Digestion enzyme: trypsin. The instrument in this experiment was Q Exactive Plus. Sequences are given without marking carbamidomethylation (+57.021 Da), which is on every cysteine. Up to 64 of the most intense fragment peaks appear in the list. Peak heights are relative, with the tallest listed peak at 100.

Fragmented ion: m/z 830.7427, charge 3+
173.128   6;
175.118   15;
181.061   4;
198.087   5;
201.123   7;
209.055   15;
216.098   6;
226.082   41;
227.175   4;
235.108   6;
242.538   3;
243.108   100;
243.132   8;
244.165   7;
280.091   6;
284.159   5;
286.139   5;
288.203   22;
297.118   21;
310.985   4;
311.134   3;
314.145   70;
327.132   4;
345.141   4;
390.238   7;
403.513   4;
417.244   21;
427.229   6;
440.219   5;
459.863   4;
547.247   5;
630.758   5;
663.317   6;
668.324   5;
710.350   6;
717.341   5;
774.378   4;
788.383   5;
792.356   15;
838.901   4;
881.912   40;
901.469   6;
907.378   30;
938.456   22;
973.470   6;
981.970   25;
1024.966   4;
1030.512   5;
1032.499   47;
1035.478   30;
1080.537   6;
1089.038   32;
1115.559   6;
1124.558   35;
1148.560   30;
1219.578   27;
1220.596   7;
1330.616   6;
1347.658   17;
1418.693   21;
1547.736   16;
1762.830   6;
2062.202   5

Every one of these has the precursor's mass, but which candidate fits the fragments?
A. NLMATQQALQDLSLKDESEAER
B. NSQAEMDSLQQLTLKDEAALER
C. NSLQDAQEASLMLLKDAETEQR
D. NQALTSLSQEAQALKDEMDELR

Answer: D
Matching b and y ions: 1 for A, 2 for B, 1 for C and 22 for D.

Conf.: confident
Matched peaks: 173.128: int SL-CO, 175.118: y1, 198.087: int SQ-H2O, 201.123: int SL, 216.098: int SQ, 226.082: b2-NH3, 243.108: b2, 243.132: int EL, 288.203: y2, 297.118: b3-NH3, 314.145: b3, 327.132: int SQE-H2O, 345.141: int SQE, 417.244: y3, 427.229: b4, 663.317: y5, 774.378: y13²⁺, 792.356: y6, 881.912: y15²⁺, 907.378: y7, 938.456: y16²⁺, 973.470: y17-NH3²⁺, 981.970: y17²⁺, 1032.499: y18²⁺, 1035.478: y8, 1080.537: y19-NH3²⁺, 1089.038: y19²⁺, 1115.559: y20-H2O²⁺, 1124.558: y20²⁺, 1148.560: y9, 1330.616: y11-NH3, 1347.658: y11, 1418.693: y12, 1547.736: y13, 1762.830: y15
Likely co-fragmented peptide: DFSALESQLQDTQELLQEENR/3 at m/z 831.73, with 547.247: y4, 788.383: y6, 901.469: y7, 1030.512: y8